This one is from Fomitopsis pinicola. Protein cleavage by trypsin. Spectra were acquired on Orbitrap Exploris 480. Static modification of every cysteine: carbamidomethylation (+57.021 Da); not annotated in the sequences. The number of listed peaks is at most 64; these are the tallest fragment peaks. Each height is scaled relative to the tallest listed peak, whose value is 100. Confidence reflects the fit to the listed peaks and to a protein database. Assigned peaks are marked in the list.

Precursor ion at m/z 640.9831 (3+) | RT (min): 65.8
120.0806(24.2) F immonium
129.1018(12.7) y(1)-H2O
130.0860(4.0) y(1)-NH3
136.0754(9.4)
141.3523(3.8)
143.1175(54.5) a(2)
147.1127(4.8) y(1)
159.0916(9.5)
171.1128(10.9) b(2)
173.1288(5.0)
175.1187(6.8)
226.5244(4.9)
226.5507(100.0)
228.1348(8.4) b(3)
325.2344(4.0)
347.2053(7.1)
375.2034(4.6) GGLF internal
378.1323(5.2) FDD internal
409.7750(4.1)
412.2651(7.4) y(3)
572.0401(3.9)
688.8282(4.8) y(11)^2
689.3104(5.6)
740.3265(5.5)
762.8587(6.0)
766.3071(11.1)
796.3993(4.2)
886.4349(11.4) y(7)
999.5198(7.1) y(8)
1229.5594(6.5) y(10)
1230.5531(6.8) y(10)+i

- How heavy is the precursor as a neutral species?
  Evaluating 3 × (m/z − 1.00728) gives 1919.927 Da.

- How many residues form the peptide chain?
  Peptide length = 17 residues.

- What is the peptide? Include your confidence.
  GIGGLFFDDLSEEEHKK 99%

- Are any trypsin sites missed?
  Missed sites: 1, after K16.

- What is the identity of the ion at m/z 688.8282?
  It is y(11)^2 at m/z 688.8282: the last 11 residues (FDDLSEEEHKK), charge 2+.